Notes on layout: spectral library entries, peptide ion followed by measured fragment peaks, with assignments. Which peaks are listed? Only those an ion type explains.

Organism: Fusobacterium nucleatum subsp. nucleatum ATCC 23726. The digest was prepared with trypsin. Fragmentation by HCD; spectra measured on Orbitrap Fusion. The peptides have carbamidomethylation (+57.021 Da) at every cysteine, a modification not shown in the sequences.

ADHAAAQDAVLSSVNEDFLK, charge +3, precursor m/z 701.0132
159.076:76 [a2]
171.113:139 [internal AV]
173.128:139 [internal LS-CO]
183.113:109 [internal LS-H2O]
185.165:203 [internal VL-CO]
187.071:75 [b2]
187.108:419 [internal SV]
201.124:240 [internal LS]
204.135:177 [y3^2]
213.160:109 [internal VL]
216.098:113 [internal QD-CO]
244.093:138 [internal QD]
260.197:194 [y2]
286.140:94 [internal DAV]
324.131:186 [b3]
333.154:78 [b7^2]
359.121:190 [internal NED]
382.155:119 [b8-NH3^2]
390.668:271 [b8^2]
395.168:320 [b4]
407.266:201 [y3]
426.187:121 [b9^2]
466.205:350 [b5]
506.190:123 [internal NEDF]
522.293:181 [y4]
537.243:338 [b6]
651.338:102 [y5]
652.847:128 [y12-NH3^2]
665.302:203 [b7]
762.312:84 [b8-H2O]
763.307:89 [b8-NH3]
765.380:422 [y6]
780.329:728 [b8]
823.370:94 [a9]
851.367:1000 [b9]
864.447:173 [y7]
922.442:102 [a10]
950.435:478 [b10]
1020.504:78 [y9-H2O]
1038.511:696 [y9]
1151.595:323 [y10]
1304.687:205 [y12-NH3]
Assignment confidence: 0.99

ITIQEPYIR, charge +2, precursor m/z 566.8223
136.076:76 [Y immonium]
158.093:14 [y1-NH3]
175.119:191 [y1]
187.145:566 [a2]
197.129:199 [b2-H2O]
215.139:284 [b2]
230.114:25 [internal QE-CO]
233.129:39 [internal PY-CO]
240.098:29 [internal QE-H2O]
242.151:132 [internal IQ]
258.109:81 [internal QE]
261.124:78 [internal PY]
271.177:52 [y2-NH3]
274.664:76 [y4^2]
288.204:44 [y2]
310.213:78 [b3-H2O]
343.199:39 [internal TIQ]
371.194:38 [internal IQE]
374.209:39 [internal PYI]
394.210:91 [y6-H2O^2]
403.215:13 [y6^2]
434.241:24 [y3-NH3]
451.268:30 [y3]
472.242:15 [internal TIQE]
531.294:170 [y4-NH3]
548.320:1000 [y4]
659.353:93 [y5-H2O]
677.363:440 [y5]
787.412:87 [y6-H2O]
788.397:205 [y6-NH3]
805.422:745 [y6]
918.506:521 [y7]
1001.537:26 [y8-H2O]
1019.554:292 [y8]
Assignment confidence: 0.99